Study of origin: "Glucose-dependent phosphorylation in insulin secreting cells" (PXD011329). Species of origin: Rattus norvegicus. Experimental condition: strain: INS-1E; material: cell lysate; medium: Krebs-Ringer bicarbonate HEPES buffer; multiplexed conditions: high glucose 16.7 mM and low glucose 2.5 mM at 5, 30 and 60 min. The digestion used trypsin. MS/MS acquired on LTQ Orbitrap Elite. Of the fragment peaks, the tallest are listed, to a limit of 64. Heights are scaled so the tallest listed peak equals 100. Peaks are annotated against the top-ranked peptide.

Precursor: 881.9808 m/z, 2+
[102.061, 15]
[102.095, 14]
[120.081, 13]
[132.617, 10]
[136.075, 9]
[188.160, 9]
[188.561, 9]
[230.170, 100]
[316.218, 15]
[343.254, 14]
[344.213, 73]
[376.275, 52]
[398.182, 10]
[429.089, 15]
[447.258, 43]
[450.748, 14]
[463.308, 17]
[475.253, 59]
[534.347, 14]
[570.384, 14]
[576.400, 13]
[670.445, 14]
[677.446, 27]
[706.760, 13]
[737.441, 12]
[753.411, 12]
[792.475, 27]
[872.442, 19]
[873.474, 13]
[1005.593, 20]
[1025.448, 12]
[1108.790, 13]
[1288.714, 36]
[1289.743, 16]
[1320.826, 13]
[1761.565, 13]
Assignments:
mz,ion
376.275,y1 +K[TMT6plex]
463.308,y2 +S
576.400,y3 +L
677.446,y4 +T
792.475,y5 +D
1005.593,y7 +NV
1288.714,y9 +PW
344.213,b1 +[TMT6plex]-N
475.253,b2 +M
872.442,b5 +PWN
316.218,a1
447.258,a2
873.474,precursor-NH3 2+
398.182,internal PWN
230.170,whole tag
Interpretation: [TMT6plex]-NMPWNVDTLSK[TMT6plex] (0.99)
Theoretical neutral mass: 1761.9489 Da
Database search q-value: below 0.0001
Protein match: Hsp90 co-chaperone Cdc37 (Cdc37, Q63692)
Residues: 112-122
Protein's organism: Rattus norvegicus
Neutral mass: 1761.947 Da
Order not shown by the fragments: P3-W4